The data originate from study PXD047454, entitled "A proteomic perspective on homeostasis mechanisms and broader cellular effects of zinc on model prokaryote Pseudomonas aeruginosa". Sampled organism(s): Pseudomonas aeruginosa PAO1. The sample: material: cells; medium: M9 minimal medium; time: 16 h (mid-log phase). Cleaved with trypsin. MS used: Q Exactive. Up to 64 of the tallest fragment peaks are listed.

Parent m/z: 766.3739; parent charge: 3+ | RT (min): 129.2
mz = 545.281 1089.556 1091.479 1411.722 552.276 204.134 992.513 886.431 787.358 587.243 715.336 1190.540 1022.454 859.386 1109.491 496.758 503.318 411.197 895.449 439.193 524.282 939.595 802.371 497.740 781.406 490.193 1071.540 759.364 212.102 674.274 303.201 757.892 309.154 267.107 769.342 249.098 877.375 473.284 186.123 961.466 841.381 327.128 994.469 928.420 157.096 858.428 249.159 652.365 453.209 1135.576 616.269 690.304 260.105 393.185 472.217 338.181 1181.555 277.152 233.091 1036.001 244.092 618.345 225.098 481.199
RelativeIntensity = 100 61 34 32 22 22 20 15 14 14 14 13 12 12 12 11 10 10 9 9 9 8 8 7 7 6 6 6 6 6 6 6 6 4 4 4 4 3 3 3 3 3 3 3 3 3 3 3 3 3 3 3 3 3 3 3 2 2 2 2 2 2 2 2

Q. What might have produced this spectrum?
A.
1. VDSHLYSGYSVPPNYDSLVGK | 99%

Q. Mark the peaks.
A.
y2 204.134
y3 303.201
y5 503.318
y6 618.345
y7 781.406
y8 895.449
y9 992.513
y9^2 496.758
y10 1089.556
y10^2 545.281
b4 439.193
b5 552.276
b6 715.336
b7 802.371
b8 859.386
b9 1022.454
b10 1109.491
y2-18 186.123
y10-18 1071.540
b8-18 841.381
b10-18 1091.479
b11-18 1190.540
a4 411.197
a5 524.282
internal VG 157.096
internal PN 212.102
internal SH 225.098
internal LY-28 249.159
internal LY 277.152
internal PPN 309.154
internal SHL 338.181
internal DSHL 453.209
internal PPNY 472.217
internal PNYD 490.193
internal PPNYD 587.243
internal PPNYDS 674.274
internal PNYDSL 690.304

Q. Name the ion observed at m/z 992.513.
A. For m/z 992.513, the assignment is y9: the last 9 residues (PNYDSLVGK), charge 1+.

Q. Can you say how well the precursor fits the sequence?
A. Calc. m/z 766.3743, error -0.6 ppm.

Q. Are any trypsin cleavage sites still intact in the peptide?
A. None present.